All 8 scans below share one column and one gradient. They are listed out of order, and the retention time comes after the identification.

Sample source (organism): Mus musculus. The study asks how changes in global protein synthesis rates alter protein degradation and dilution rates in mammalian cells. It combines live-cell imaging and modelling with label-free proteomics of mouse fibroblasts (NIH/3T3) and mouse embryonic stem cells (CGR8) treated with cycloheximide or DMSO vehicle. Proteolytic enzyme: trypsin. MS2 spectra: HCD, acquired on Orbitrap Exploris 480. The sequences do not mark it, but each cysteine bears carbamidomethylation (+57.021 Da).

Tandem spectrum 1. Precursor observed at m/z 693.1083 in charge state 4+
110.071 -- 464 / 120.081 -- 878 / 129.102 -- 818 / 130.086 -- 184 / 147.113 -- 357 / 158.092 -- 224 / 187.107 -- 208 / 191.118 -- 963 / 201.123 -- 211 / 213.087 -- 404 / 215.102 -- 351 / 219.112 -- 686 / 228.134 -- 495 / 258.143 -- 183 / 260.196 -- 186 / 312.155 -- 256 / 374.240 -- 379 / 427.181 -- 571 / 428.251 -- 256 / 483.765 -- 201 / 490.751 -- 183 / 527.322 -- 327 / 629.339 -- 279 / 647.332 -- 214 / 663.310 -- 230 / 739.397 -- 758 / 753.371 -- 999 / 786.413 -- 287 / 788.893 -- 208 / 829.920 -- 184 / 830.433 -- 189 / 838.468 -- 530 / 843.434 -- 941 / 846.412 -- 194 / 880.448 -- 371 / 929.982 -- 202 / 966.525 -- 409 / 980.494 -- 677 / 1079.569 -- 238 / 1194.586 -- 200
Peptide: VDIKAPDVQLNAPDVDVHGPEWNLK, 0.99
Fragment assignments: 110.071 [imm(H)] | 129.102 [y1-H2O] | 130.086 [y1-NH3] | 147.113 [y1] | 187.107 [a2] | 213.087 [internal PD] | 215.102 [b2] | 228.134 [internal VQ] | 260.196 [y2] | 312.155 [internal PDV] | 374.240 [y3] | 427.181 [internal PDVD] | 428.251 [internal DIKA] | 483.765 [b9++] | 490.751 [y8++] | 527.322 [b5] | 647.332 [y11++] | 663.310 [internal PDVDVH] | 739.397 [b7] | 753.371 [y13++] | 786.413 [y6] | 788.893 [y14++] | 838.468 [b8] | 843.434 [y7] | 966.525 [b9] | 980.494 [y8] | 1079.569 [y9] | 1194.586 [y10]
tR = 107.9 min

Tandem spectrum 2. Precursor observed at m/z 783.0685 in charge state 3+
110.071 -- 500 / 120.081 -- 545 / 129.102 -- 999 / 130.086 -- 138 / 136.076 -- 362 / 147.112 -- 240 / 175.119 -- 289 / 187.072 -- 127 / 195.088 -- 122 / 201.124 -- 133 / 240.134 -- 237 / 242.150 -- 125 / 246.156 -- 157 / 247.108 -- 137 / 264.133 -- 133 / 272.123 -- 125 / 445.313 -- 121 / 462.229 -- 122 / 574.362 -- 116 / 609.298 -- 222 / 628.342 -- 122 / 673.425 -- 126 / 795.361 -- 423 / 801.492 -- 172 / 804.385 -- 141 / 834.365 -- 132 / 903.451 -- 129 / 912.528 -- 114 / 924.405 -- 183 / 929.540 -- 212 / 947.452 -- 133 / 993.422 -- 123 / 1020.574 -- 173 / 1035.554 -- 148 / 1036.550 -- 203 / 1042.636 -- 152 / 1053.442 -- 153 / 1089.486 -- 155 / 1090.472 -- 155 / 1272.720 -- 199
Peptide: EKDTSCLLQTELQQVEGLKK, 0.90
Fragment assignments: 129.102 [y1-H2O] | 130.086 [y1-NH3] | 147.112 [y1] | 240.134 [b2-H2O] | 272.123 [b5-H2O++] | 445.313 [y4] | 574.362 [y5] | 628.342 [y11-NH3++] | 673.425 [y6] | 801.492 [y7] | 834.365 [b7] | 912.528 [y8-NH3] | 929.540 [y8] | 947.452 [b8] | 1036.550 [y18-H2O++] | 1042.636 [y9] | 1272.720 [y11]
tR = 102.4 min

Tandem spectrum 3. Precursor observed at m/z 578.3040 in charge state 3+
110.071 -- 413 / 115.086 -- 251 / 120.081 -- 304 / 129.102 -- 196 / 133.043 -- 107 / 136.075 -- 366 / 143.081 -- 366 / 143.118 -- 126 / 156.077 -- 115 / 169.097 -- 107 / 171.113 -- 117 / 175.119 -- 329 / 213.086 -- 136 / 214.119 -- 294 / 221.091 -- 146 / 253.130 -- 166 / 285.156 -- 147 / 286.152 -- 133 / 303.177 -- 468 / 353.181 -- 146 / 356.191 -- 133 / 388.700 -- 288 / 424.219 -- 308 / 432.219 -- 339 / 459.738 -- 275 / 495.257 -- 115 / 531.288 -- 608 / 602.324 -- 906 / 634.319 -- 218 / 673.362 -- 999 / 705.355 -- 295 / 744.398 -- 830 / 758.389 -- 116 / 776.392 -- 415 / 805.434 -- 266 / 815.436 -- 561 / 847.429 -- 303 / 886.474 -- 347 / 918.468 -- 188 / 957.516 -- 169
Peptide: YGLSAAAAAAAAAAAVEQR, 0.99
Fragment assignments: 115.086 [internal AA-CO] | 136.075 [imm(Y)] | 143.081 [internal AA] | 143.118 [internal GL-CO] | 171.113 [internal GL] | 175.119 [y1] | 214.119 [internal AAA] | 221.091 [b2] | 285.156 [internal AAAA] | 286.152 [y2-NH3] | 303.177 [y2] | 432.219 [y3] | 531.288 [y4] | 602.324 [y5] | 634.319 [b7] | 673.362 [y6] | 705.355 [b8] | 744.398 [y7] | 758.389 [b9-H2O] | 776.392 [b9] | 815.436 [y8] | 847.429 [b10] | 886.474 [y9] | 918.468 [b11] | 957.516 [y10]
tR = 115.8 min

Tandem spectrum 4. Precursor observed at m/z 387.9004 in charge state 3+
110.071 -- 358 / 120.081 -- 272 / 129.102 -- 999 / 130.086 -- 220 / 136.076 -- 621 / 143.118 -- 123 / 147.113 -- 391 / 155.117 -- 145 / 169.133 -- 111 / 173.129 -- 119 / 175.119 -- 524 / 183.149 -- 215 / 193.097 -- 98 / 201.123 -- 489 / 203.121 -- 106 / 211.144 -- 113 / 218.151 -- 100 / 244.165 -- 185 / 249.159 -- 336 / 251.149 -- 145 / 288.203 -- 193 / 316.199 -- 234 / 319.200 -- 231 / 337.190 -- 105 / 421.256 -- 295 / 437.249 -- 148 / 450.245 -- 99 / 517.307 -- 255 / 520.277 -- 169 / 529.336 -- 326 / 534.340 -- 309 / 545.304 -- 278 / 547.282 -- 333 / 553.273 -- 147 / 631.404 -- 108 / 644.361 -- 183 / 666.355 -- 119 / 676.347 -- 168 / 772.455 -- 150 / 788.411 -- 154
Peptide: IYLKDPITAK, 0.99
Fragment assignments: 129.102 [y1-H2O] | 130.086 [y1-NH3] | 136.076 [imm(Y)] | 147.113 [y1] | 201.123 [y2-NH3] | 218.151 [y2] | 249.159 [a2] | 319.200 [y3] | 520.277 [internal YLKD] | 529.336 [y5] | 644.361 [y6] | 772.455 [y7]
tR = 71.9 min

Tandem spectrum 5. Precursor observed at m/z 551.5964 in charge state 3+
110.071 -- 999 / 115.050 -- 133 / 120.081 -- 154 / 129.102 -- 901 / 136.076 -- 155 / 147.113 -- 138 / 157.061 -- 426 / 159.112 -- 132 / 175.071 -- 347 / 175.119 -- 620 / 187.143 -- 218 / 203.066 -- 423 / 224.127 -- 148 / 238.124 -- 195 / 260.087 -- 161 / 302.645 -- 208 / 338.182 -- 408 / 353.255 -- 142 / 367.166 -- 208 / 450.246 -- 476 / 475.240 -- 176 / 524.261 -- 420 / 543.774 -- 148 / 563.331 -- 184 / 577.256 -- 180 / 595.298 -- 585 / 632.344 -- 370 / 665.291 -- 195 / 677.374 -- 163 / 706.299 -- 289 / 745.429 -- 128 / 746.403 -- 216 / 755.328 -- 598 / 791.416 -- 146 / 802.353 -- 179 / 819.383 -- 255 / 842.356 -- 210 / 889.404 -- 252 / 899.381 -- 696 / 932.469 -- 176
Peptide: HSLHEEENNIFQR, 0.99
Fragment assignments: 110.071 [imm(H)] | 120.081 [imm(F)] | 175.119 [y1] | 238.124 [b4++] | 302.645 [b5++] | 338.182 [b3] | 367.166 [b6++] | 450.246 [y3] | 475.240 [b4] | 563.331 [y4] | 677.374 [y5] | 791.416 [y6]
tR = 60.0 min

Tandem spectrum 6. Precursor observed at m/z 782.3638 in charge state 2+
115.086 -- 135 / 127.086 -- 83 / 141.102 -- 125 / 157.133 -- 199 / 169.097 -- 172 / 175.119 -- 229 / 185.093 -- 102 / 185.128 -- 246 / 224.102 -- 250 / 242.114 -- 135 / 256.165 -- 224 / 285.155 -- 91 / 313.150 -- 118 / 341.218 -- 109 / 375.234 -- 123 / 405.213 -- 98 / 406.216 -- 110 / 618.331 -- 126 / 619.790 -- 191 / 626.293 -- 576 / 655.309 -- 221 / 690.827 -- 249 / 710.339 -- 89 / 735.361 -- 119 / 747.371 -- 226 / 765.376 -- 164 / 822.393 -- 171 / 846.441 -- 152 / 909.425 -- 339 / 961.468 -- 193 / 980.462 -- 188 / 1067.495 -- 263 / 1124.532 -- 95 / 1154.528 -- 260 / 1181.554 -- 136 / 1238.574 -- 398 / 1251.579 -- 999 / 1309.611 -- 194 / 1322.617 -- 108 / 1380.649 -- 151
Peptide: GSPAPSSASSSASDLSR, 0.99
Fragment assignments: 141.102 [internal PA-CO] | 169.097 [internal PA] | 175.119 [y1] | 185.093 [internal SP] | 224.102 [b3-H2O] | 242.114 [b3] | 285.155 [a4] | 313.150 [b4] | 375.234 [y3] | 626.293 [y13++] | 655.309 [b8] | 710.339 [y15++] | 735.361 [y7] | 822.393 [y8] | 909.425 [y9] | 980.462 [y10] | 1067.495 [y11] | 1154.528 [y12] | 1251.579 [y13] | 1322.617 [y14]
Another precursor seems to contribute: ALAAGGYDVEKNNSR/2 at m/z 782.89, with 185.128 [b2] | 256.165 [b3] | 618.331 [y5] | 747.371 [y6] | 846.441 [y7] | 961.468 [y8] | 1124.532 [y9] | 1181.554 [y10] | 1238.574 [y11] | 1309.611 [y12] | 1380.649 [y13]
tR = 52.3 min

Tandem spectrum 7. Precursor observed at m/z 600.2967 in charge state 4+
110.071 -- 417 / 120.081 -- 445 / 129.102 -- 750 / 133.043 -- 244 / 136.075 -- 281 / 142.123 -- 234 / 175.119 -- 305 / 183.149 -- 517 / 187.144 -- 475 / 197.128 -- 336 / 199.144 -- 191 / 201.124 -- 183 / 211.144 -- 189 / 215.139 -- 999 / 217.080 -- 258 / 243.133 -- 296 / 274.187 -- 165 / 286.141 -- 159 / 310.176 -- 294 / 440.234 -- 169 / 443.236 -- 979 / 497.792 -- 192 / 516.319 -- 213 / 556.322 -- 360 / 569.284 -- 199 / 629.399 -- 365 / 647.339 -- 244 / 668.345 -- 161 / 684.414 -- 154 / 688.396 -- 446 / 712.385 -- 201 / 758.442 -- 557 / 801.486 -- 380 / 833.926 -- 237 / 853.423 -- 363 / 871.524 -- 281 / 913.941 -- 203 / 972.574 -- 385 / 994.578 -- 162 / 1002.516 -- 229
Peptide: EITDLCNELESLKNAVEHQR, 0.99
Fragment assignments: 110.071 [imm(H)] | 133.043 [imm(C(cam))] | 175.119 [y1] | 215.139 [a2] | 243.133 [b2] | 440.234 [y3] | 569.284 [y4] | 668.345 [y5] | 712.385 [y12++] | 833.926 [y14++] | 853.423 [y7] | 913.941 [y15++]
Another precursor seems to contribute: LTPLEACAHSFFDELRDPNVKLPNGR/5 at m/z 600.11, with 443.236 [y4] | 556.322 [y5] | 684.414 [y6] | 994.578 [y9]
tR = 119.2 min

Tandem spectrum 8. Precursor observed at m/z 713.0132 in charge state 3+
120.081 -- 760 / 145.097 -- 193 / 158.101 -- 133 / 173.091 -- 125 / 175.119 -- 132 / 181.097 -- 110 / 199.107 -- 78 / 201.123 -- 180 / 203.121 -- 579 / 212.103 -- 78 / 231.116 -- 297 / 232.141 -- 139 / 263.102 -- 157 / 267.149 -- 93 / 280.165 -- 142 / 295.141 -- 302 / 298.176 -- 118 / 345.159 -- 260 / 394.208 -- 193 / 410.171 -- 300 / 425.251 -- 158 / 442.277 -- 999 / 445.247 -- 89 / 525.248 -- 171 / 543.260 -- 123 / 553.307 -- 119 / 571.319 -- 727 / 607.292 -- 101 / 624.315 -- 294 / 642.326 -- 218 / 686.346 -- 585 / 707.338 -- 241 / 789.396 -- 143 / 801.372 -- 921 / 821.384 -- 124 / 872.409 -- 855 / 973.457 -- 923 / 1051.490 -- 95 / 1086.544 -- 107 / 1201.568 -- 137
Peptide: MVNPTVFFDITADDEPLGR, 0.99
Fragment assignments: 120.081 [imm(F)] | 145.097 [internal TA-CO] | 173.091 [internal TA] | 175.119 [y1] | 181.097 [internal PT-H2O] | 199.107 [internal PT] | 201.123 [internal TV] | 203.121 [a2] | 212.103 [internal NP] | 231.116 [b2] | 232.141 [y2] | 263.102 [internal FD] | 280.165 [internal PTV-H2O] | 298.176 [internal PTV] | 345.159 [b3] | 410.171 [internal FFD] | 425.251 [y4-NH3] | 442.277 [y4] | 445.247 [internal PTVF] | 525.248 [b5-H2O] | 543.260 [b5] | 553.307 [y5-H2O] | 571.319 [y5] | 624.315 [b6-H2O] | 642.326 [b6] | 686.346 [y6] | 707.338 [parent-NH3+++] | 789.396 [b7] | 801.372 [y7] | 872.409 [y8] | 973.457 [y9] | 1051.490 [b9] | 1086.544 [y10] | 1201.568 [y11]
tR = 128.2 min